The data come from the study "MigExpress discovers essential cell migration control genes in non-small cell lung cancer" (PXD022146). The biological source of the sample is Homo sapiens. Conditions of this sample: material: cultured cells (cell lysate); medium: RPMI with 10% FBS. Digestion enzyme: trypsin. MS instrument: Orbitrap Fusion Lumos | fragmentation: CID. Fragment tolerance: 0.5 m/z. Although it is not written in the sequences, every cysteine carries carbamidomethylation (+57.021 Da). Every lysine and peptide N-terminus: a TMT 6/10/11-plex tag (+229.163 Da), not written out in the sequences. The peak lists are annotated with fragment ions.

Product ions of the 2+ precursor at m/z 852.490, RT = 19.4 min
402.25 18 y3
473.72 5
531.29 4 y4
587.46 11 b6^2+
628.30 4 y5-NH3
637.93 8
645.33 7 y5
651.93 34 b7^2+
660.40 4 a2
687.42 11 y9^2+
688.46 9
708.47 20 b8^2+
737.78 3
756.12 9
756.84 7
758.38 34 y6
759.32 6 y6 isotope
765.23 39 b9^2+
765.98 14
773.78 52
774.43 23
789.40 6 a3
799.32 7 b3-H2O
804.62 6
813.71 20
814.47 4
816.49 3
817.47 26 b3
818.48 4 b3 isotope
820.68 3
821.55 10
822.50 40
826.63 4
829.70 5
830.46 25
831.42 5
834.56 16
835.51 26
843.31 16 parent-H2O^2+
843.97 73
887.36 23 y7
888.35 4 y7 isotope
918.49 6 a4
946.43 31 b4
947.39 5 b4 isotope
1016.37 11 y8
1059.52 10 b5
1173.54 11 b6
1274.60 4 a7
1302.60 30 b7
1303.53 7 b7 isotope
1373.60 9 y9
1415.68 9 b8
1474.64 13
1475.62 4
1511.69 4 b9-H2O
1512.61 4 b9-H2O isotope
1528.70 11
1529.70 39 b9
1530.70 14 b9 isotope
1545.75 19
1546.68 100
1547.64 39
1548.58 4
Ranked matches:
- TKEEINELNR (prob. 0.99)
Modifications: only the fixed ones | Chemical formula: C67[13C]8H128N18[15N]2O24 | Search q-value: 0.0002 | Order taken from the database: none